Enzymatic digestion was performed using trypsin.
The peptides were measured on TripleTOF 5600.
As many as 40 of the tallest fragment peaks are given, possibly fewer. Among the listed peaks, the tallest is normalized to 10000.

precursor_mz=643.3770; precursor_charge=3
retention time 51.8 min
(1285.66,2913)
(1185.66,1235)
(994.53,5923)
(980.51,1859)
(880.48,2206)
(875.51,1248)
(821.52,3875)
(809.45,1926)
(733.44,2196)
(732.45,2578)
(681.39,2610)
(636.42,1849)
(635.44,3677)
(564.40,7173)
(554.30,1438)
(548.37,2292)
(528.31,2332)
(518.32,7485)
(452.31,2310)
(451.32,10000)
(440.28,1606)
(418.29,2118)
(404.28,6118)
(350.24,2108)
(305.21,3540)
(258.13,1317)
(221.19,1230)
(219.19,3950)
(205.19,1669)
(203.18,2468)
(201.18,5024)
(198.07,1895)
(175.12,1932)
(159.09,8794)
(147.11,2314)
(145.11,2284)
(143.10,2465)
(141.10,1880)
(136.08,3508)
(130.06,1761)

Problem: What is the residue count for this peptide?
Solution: Number of residues: 11.

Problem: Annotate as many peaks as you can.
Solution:
mz,ion
136.08,imm. Y
159.09,imm. W
305.21,tag ion
404.28,b1
451.32,y1
518.32,b2
564.40,y2
635.44,y3
681.39,b3
809.45,b4
821.52,y4
880.48,b5
994.53,b6

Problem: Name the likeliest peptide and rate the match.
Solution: [iTRAQ8plex]-VNYQANIWALK[iTRAQ8plex] (0.99)

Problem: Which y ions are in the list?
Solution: y1, y2, y3 and y4.